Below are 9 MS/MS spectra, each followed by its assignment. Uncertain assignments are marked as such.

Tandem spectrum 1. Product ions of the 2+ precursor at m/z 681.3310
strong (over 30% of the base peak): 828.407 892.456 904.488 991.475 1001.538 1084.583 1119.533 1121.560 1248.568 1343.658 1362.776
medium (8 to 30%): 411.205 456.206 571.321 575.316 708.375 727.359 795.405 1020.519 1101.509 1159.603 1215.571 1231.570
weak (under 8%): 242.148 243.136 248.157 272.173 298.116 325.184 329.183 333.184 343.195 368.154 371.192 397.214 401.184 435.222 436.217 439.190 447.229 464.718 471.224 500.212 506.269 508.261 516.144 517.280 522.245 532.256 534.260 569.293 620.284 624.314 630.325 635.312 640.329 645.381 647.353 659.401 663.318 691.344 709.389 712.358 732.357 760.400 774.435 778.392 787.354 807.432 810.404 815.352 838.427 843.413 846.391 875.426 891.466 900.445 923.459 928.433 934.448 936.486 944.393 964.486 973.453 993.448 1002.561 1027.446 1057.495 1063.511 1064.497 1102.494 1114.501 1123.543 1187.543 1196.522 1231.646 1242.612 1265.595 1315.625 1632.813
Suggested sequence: LEQYTSAIEGTK with a sodium ion in place of a proton (+21.982 Da); the site is not settled [high, 90%]
Protein: Caldesmon (CALD1, Q05682); Position in protein: 679-690; Precursor neutral mass: 1360.647 Da
Fragment assignments:
248.157: y2
456.206: y4
569.293: y5
640.329: y6
727.359: y7
828.407: y8
991.475: y9
1119.533: y10
1248.568: y11
243.136: b2
371.192: b3
534.260: b4
635.312: b5
1057.495: b9
1114.501: b10
1215.571: b11
810.404: y8-18
973.453: y9-18
1101.509: y10-18
1102.494: y10-17
1231.570: y11-17
343.195: a3

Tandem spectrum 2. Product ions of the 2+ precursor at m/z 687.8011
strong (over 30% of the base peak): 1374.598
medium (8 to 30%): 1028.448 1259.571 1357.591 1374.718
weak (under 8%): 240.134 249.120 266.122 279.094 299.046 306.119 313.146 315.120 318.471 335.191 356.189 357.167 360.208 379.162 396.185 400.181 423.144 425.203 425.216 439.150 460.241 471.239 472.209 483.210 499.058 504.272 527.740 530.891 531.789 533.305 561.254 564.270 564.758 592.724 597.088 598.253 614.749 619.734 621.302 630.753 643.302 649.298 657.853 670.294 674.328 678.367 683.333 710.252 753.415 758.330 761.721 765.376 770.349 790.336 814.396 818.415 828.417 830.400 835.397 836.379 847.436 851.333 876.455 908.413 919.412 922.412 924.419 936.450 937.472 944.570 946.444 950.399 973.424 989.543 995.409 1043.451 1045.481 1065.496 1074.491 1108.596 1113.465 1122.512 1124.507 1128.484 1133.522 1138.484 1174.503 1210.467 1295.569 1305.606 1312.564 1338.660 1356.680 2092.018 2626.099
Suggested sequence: none found
Precursor neutral mass: 1373.588 Da

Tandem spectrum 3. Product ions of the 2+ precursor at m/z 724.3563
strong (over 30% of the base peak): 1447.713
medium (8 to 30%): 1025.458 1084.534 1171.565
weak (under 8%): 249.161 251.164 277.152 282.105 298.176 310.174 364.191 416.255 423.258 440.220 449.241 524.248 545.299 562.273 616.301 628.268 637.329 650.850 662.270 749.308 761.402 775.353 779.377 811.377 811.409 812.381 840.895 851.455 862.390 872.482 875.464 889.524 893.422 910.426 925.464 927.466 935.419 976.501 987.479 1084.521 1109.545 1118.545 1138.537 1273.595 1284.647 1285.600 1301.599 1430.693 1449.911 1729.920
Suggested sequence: YISPDQLADLYK + a sodium ion in place of a proton (+21.982 Da) (site open) [high, 90%]
Protein: Alpha-enolase (ENO1, P06733); Position in protein: 270-281; Precursor neutral mass: 1446.698 Da
Fragment assignments:
310.174: y2
423.258: y3
987.479: y8
1084.534: y9
1171.565: y10
1284.647: y11
277.152: b2
364.191: b3
910.426: b8
1025.458: b9
1138.537: b10
1301.599: b11
249.161: a2
1447.713: prec
298.176: ISP internal

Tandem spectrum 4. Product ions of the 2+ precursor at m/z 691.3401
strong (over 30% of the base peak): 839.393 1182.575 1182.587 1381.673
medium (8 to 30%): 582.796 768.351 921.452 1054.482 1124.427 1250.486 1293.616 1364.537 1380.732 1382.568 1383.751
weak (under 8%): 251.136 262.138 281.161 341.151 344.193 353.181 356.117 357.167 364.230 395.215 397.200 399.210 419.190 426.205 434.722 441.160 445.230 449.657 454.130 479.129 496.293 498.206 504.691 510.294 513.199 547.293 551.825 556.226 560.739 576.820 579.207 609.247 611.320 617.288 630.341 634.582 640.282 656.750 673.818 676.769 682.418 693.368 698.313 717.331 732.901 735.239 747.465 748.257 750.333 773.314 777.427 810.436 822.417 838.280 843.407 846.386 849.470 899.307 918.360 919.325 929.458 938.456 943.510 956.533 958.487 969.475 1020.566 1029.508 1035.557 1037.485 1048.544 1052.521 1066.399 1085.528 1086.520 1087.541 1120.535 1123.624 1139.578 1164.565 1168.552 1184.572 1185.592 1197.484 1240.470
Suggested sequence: AQPFVAAANIDDK + a sodium ion in place of a proton (+21.982 Da) (site open) [high, 90%]
Precursor neutral mass: 1380.666 Da
Fragment assignments:
262.138: y2
768.351: y7
839.393: y8
938.456: y9
1085.528: y10
1182.575: y11
1120.535: b11
609.247: y5-17
750.333: y7-18
1164.565: y11-18
582.796: y11-18(2+)
1293.616: y12-17
1381.673: prec

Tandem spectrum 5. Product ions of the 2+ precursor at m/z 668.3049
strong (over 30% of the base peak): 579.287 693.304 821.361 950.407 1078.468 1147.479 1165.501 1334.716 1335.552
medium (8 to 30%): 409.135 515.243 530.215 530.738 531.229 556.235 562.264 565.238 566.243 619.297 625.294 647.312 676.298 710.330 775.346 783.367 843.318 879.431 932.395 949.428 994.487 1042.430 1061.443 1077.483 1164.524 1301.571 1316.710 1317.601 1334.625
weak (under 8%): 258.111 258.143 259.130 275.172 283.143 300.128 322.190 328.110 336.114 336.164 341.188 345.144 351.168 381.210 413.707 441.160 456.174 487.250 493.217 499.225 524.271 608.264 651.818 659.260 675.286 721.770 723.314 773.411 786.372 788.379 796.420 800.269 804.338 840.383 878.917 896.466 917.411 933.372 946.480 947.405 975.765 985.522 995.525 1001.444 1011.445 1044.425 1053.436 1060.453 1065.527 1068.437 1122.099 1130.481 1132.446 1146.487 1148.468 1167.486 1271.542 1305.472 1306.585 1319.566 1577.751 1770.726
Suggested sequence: no peptide assigned
Precursor neutral mass: 1334.595 Da

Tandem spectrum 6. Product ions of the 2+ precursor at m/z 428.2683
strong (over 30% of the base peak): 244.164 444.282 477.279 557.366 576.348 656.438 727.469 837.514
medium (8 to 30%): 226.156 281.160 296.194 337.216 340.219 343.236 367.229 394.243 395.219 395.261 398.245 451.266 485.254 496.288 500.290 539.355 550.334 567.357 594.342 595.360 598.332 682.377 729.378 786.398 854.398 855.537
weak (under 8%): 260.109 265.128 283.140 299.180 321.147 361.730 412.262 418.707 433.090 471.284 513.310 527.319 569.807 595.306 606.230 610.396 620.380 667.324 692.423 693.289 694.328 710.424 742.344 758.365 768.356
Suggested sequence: QAVLTVPK [very high, 99%]
PTMs: none; Intensity explained: 41%; Protein: Pigment epithelium-derived factor (SERPINF1, P36955); Position in protein: 309-316; Precursor neutral mass: 854.522 Da
Fragment assignments:
244.164: y2
343.236: y3
444.282: y4
557.366: y5
656.438: y6
727.469: y7
412.262: b4
513.310: b5
226.156: y2-18
539.355: y5-18
281.160: b3-18
394.243: b4-18
855.537: prec

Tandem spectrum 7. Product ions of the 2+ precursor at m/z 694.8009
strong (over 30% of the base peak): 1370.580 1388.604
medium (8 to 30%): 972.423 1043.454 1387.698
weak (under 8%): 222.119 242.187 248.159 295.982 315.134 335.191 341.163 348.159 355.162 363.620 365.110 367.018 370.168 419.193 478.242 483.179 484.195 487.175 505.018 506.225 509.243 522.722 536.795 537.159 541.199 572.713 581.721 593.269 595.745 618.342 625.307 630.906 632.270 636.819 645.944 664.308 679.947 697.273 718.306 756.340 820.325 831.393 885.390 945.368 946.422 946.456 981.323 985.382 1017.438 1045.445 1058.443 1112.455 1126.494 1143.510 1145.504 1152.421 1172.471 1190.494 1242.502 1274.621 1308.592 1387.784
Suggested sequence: QDAQDLYEAGEK with a sodium ion in place of a proton (+21.982 Da) (unlocalised) [low, 40%]
Precursor neutral mass: 1387.587 Da
Fragment assignments:
355.162: y3
718.306: y6
831.393: y7
946.422: y8
1145.504: y10
315.134: b3
1242.502: b11
541.199: b5-17
1017.438: b9-17
1388.604: prec

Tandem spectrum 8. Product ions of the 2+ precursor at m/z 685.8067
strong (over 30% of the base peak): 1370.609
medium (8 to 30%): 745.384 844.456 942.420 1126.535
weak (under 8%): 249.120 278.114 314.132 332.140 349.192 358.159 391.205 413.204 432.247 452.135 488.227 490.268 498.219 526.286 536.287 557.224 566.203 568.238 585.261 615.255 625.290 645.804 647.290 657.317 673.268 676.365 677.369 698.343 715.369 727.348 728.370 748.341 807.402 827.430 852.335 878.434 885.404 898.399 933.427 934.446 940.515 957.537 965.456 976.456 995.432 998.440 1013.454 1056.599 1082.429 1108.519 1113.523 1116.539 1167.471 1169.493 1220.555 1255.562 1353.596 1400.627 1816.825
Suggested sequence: DELADEIANSSGK and a sodium ion in place of a proton (+21.982 Da), position not fixed by the fragments [high, 90%]
Protein: Myosin-9 (MYH9, P35579); Position in protein: 1704-1716; Precursor neutral mass: 1369.599 Da
Fragment assignments:
676.365: y7
942.420: y9
1013.454: y10
1126.535: y11
1255.562: y12
358.159: b3
566.203: b5
1167.471: b11
995.432: y10-18
498.219: y10-18(2+)
1108.519: y11-18
1370.609: prec

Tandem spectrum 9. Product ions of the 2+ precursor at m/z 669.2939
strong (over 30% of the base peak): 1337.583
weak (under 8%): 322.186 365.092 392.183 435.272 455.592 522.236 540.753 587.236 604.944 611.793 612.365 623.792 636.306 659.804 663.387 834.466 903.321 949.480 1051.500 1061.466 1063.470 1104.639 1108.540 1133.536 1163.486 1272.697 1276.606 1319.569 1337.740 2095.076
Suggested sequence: FEELC(+57.02)SDLFR with a sodium ion in place of a proton (+21.982 Da); the site is not settled [low, 40%]
Precursor neutral mass: 1336.573 Da
Fragment assignments:
322.186: y2
435.272: y3
1061.466: y8
903.321: b7
1163.486: b9
522.236: y8-18(2+)
587.236: y9-17(2+)
1337.583: prec

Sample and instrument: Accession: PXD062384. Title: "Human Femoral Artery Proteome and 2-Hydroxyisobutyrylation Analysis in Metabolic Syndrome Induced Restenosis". This one is from Homo sapiens. The proteins were cleaved with trypsin. Measured on timsTOF Pro. Charge deconvolution was applied to those fragments whose charge was readable.